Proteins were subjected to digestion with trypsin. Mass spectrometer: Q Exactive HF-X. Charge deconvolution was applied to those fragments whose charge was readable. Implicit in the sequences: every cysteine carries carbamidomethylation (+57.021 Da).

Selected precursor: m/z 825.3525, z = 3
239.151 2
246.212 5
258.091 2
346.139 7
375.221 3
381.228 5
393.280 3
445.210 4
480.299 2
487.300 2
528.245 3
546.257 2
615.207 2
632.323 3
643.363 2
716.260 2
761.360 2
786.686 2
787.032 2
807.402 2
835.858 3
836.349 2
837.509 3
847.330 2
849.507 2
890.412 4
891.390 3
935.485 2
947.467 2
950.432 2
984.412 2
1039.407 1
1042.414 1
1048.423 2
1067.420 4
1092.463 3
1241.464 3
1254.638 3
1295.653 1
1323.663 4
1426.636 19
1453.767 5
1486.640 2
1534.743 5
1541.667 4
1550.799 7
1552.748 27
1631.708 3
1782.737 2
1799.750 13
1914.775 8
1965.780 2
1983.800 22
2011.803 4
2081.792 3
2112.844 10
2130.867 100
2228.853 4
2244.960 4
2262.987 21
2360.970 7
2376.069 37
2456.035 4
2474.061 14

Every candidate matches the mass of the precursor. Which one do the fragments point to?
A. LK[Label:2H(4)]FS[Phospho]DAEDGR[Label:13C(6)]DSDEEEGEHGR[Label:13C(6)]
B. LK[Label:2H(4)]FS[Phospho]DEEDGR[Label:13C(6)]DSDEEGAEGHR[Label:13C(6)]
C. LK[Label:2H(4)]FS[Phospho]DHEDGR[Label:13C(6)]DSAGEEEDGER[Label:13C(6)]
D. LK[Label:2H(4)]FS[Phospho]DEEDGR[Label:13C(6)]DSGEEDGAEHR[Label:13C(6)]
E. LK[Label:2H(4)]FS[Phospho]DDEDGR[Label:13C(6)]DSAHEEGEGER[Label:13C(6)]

B, sequence LK[Label:2H(4)]FS[Phospho]DEEDGR[Label:13C(6)]DSDEEGAEGHR[Label:13C(6)]. Ion matches (b and y): 8 for A, 16 for B, 7 for C, 12 for D and 7 for E.

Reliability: 99%
Peak identities:
y3+: 375.221
y6+: 632.323
y7+: 761.360
y8+: 890.412
y10+: 1092.463
y13+: 1426.636
y14+: 1541.667
y15++: 835.858
y16+: 1799.750
y17+: 1914.775
y18+: 2081.792
y19+: 2228.853
y20+: 2360.970
b2+: 246.212
b3+: 393.280
b8+: 1048.423
y16-NH3+: 1782.737
y18-H3PO4+: 1983.800
y19-H3PO4+: 2130.867
y20-H3PO4+: 2262.987
b8-H3PO4+: 950.432
parent+: 2474.061